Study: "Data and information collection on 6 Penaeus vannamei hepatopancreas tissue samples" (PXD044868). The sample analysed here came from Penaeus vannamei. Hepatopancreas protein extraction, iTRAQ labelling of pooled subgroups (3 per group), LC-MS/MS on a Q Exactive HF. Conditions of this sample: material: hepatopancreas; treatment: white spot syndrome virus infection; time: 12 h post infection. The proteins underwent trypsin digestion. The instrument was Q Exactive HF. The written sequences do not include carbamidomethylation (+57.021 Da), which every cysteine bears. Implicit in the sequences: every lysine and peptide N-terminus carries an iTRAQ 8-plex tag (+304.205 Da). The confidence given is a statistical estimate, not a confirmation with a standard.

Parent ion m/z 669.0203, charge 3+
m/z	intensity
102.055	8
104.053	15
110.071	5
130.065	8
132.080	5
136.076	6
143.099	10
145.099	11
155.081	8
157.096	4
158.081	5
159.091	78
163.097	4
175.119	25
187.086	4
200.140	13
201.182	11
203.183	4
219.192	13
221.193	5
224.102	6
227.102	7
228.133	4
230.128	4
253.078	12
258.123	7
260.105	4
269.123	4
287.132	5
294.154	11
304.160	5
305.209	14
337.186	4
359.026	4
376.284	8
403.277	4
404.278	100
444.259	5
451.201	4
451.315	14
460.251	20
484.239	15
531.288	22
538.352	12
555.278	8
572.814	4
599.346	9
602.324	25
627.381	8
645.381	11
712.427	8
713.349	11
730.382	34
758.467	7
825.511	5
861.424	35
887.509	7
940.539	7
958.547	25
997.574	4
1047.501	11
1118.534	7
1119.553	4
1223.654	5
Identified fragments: [(175.119, "y1 +R"), (304.160, "y2 +E"), (460.251, "y4 +GV"), (531.288, "y5 +A"), (602.324, "y6 +A"), (730.382, "y7 +Q"), (861.424, "y8 +M"), (1047.501, "y9 +W"), (1118.534, "y10 +A"), (404.278, "b1 +V"), (645.381, "b4 +PGS"), (758.467, "b5 +L"), (887.509, "b6 +E"), (958.547, "b7 +A"), (287.132, "y2-NH3"), (713.349, "y7-NH3"), (627.381, "b4-H2O"), (940.539, "b7-H2O"), (376.284, "a1"), (155.081, "int PG"), (157.096, "int GV"), (228.133, "int AGV"), (230.128, "int AW-CO"), (258.123, "int AW"), (260.105, "int MQ"), (484.239, "int PGSLE"), (555.278, "int PGSLEA"), (102.055, "immonium E"), (104.053, "immonium M"), (159.091, "immonium W")]
Candidates, best first:
* VPGSLEAWMQAAGVER | 0.99
Modifications: only the fixed ones
Formula: C81[13C]7H141N24[15N]O26S
Monoisotopic mass: 2004.0406 Da
Stretches of unproven order: P2-S4, G13-V14